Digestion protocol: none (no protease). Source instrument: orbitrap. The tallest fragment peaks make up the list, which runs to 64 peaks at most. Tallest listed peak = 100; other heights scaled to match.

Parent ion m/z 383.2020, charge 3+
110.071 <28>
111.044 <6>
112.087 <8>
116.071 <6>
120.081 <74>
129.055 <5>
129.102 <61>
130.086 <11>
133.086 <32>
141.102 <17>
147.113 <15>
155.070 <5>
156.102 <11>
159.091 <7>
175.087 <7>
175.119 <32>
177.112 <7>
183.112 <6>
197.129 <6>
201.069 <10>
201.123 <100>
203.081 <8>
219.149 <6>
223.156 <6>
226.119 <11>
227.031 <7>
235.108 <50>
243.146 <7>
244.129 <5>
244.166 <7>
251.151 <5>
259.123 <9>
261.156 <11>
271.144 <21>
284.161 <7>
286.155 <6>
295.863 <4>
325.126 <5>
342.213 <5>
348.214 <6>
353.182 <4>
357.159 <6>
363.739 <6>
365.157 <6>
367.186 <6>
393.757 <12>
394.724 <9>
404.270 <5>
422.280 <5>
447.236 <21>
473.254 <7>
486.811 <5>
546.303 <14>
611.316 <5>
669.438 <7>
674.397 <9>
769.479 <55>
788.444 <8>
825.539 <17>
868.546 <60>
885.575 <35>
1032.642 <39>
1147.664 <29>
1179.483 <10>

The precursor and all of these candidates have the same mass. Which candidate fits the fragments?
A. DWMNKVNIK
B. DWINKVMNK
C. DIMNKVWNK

Option C: DIMNKVWNK.

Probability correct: 99%
Assigned peaks: {"129.102": "y1-H2O", "130.086": "y1-NH3", "147.113": "y1", "159.091": "immonium W", "201.123": "a2", "243.146": "y2-H2O", "244.129": "y2-NH3", "261.156": "y2", "342.213": "int(NKV)", "394.724": "y6^2", "447.236": "y3", "473.254": "int(MNKV)", "546.303": "y4", "674.397": "y5", "788.444": "y6"}